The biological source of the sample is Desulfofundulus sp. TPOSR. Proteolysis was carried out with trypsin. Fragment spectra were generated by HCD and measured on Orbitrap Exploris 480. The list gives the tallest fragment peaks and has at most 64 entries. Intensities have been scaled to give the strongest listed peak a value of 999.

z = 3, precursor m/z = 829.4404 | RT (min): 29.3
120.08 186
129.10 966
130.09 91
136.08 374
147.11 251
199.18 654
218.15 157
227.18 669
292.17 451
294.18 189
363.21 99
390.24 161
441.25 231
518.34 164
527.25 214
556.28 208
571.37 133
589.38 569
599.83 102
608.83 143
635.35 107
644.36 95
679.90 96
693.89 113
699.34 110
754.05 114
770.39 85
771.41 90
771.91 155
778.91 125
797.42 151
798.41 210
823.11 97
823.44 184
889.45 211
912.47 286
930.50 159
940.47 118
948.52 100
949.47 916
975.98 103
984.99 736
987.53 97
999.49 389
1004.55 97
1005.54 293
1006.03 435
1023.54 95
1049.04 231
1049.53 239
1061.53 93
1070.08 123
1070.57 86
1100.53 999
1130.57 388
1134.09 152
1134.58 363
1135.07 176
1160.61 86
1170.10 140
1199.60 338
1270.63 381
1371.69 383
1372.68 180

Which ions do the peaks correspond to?
ion	m/z
immonium F	120.08
y1-H2O+	129.10
y1-NH3+	130.09
immonium Y	136.08
y1+	147.11
a2+	199.18
b2+	227.18
internal YK	292.17
y2+	294.18
internal YKA	363.21
b3+	390.24
y3+	441.25
b4+	518.34
internal PEDGK	527.25
y4+	556.28
b5-H2O+	571.37
b5+	589.38
b11-H2O++	599.83
b11++	608.83
b12-H2O++	635.35
b12++	644.36
b13++	693.89
y20+++	754.05
y14-NH3++	770.39
y14++	778.91
y6+	797.42
prec-H2O+++	823.44
b8+	930.50
y17-H2O++	940.47
y17++	949.47
y18-H2O++	975.98
y18++	984.99
b9+	987.53
y8+	999.49
b19++	1023.54
y19++	1049.04
y9+	1100.53
y20++	1130.57
y10+	1199.60
y11+	1270.63
y12+	1371.69

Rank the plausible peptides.
LLYKAPEDGKTAVTSDQIDFFK
Match confidence: 99%
Other contenders: nothing close